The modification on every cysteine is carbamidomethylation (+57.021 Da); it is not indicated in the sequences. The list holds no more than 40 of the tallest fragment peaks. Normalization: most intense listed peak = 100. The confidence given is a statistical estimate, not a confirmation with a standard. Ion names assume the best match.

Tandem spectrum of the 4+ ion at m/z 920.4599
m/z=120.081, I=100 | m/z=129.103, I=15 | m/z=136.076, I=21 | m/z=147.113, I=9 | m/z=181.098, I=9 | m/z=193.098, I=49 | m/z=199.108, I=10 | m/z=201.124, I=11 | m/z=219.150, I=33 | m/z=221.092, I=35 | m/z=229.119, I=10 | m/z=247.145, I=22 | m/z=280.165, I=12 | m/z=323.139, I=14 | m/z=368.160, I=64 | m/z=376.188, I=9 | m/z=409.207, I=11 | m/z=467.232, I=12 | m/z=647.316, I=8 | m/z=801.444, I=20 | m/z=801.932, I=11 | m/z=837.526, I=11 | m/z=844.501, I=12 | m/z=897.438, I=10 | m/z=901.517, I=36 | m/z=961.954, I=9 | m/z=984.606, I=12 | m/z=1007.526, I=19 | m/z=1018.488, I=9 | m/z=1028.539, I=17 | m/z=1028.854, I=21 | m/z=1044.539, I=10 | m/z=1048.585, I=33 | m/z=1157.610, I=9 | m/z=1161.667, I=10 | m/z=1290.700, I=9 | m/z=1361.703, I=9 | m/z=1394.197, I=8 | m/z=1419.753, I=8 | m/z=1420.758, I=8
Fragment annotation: 120.08 is imm F, 368.16 is b3, 193.10 is a2, 901.52 is y8, 221.09 is b2, 219.15 is internal FV-CO, 1048.59 is y9, 247.15 is internal FV, 136.08 is imm Y, 1028.54 is y27³⁺, 129.10 is y1-H2O, 844.50 is y7, 467.23 is b4, 201.12 is internal TV, 229.12 is internal VE, 199.11 is internal PT, 1161.67 is y10, 147.11 is y1, 181.10 is internal PT-H2O, 376.19 is internal FVE, 1290.70 is y11, 1420.76 is y12 13C, 1419.75 is y12
First choice: GYFVEPTVFSDVKDDM(ox)TIAKEEIFGPVM(ox)QIIK [90%]
Modified residues: oxidation on M16 and oxidation on M28; Bond coverage: 11 of 31; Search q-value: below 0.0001; From protein: aldehyde dehydrogenase (NAD(+)) (DPMN_103504, A0A9D4HA63); Precursor neutral mass: 3677.810 Da; Residues the ladder does not order: G1-Y2, P6-K20, P26-I31

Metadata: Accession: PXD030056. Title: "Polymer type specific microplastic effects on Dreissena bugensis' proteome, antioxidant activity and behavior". Species of origin: Dreissena rostriformis bugensis. The peptides come from proteins digested with trypsin. Instrument: Q Exactive HF-X.